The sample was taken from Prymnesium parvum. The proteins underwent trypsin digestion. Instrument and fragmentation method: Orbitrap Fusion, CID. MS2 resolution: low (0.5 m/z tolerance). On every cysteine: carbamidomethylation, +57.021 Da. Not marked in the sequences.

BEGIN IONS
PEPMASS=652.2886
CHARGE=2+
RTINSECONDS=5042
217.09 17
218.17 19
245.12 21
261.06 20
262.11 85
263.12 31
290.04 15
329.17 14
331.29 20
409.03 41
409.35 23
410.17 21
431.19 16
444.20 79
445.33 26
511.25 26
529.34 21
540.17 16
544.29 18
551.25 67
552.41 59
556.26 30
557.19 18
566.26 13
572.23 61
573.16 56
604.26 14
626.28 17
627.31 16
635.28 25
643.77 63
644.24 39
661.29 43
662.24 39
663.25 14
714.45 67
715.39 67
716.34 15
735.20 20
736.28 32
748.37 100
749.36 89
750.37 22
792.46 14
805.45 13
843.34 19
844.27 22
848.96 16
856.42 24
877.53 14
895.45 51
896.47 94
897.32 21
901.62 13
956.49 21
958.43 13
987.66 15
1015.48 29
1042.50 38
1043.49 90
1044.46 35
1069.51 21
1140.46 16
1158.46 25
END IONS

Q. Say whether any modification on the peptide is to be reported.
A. No.

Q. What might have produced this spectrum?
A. FNFFSGCPEAK
Posterior probability: 0.99

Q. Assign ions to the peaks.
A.
y2	218.17
y4	444.20
y5	604.26
y6	661.29
y6++	331.29
y7	748.37
y8	895.45
y9	1042.50
b2	262.11
b4	556.26
y3-H2O	329.17
b2-NH3	245.12
b5-NH3	626.28
b7-NH3	843.34
b9-NH3	1069.51
b10-NH3	1140.46
p-H2O++	643.77
y4 isotope	445.33

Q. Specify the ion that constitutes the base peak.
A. At m/z 748.37 the ion is y7, which denotes the last 7 residues (SGCPEAK), charge 1+.